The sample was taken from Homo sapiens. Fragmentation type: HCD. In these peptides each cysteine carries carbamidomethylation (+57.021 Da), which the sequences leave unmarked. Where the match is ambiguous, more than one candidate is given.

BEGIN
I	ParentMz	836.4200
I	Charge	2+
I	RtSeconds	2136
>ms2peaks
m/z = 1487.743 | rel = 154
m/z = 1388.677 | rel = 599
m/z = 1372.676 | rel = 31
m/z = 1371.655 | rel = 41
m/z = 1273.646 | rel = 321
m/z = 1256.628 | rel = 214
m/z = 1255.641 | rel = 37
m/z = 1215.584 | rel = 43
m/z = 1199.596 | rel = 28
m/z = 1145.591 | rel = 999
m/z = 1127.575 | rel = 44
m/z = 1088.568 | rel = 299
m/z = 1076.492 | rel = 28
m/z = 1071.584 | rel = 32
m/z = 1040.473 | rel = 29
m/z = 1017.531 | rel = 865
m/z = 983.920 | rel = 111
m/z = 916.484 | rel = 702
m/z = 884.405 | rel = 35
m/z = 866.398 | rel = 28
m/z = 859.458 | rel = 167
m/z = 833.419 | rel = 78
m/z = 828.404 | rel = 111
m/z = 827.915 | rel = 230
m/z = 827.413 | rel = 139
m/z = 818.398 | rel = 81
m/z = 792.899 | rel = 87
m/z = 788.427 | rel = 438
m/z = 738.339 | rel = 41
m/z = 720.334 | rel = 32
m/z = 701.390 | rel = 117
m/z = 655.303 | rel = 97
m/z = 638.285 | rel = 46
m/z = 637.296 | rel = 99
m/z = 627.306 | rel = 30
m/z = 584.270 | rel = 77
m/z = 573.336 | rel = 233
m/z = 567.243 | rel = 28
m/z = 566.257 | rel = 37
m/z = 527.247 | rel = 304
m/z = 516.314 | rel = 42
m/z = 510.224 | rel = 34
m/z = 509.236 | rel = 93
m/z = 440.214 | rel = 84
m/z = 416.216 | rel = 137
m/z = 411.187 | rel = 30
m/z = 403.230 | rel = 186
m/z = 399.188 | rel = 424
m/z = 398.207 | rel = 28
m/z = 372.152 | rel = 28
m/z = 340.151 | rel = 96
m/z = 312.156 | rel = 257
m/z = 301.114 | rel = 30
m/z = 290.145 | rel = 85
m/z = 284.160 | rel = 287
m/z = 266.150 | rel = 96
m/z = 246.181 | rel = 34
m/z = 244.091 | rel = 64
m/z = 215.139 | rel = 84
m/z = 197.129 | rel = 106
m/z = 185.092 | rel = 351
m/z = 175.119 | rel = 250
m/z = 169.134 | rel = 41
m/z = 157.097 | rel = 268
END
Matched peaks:
175.119 y1+ +R
290.145 y2+ +D
403.230 y3+ +L
516.314 y4+ +L
573.336 y5+ +G
701.390 y6+ +Q
788.427 y7+ +S
859.458 y8+ +A
916.484 y9+ +G
1017.531 y10+ +T
1088.568 y11+ +A
1145.591 y12+ +G
1273.646 y13+ +Q
1388.677 y14+ +D
1487.743 y15+ +V
792.899 y16++ +P
185.092 b2+ +SP
284.160 b3+ +V
399.188 b4+ +D
527.247 b5+ +Q
584.270 b6+ +G
655.303 b7+ +A
884.405 b10+ +TGA
1127.575 y12-H2O+
1255.641 y13-H2O+
1256.628 y13-NH3+
1371.655 y14-NH3+
266.150 b3-H2O+
509.236 b5-H2O+
510.224 b5-NH3+
566.257 b6-H2O+
567.243 b6-NH3+
637.296 b7-H2O+
638.285 b7-NH3+
738.339 b8-H2O+
866.398 b10-H2O+
157.097 a2+
627.306 a7+
827.413 p-H2O++
827.915 p-NH3++
169.134 PV-CO internal
197.129 PV internal
244.091 DQ internal
301.114 DQG internal
312.156 PVD internal
372.152 DQGA internal
440.214 PVDQ internal
Assignment: SPVDQGATGASQGLLDR
Estimated probability: 0.99
Chemical formula: C68H114N22O27
Matched intensity: 90%
Protein: Syndecan-1 (SDC1, P18827)
Neutral mass: 1670.825 Da
Order taken from the database: none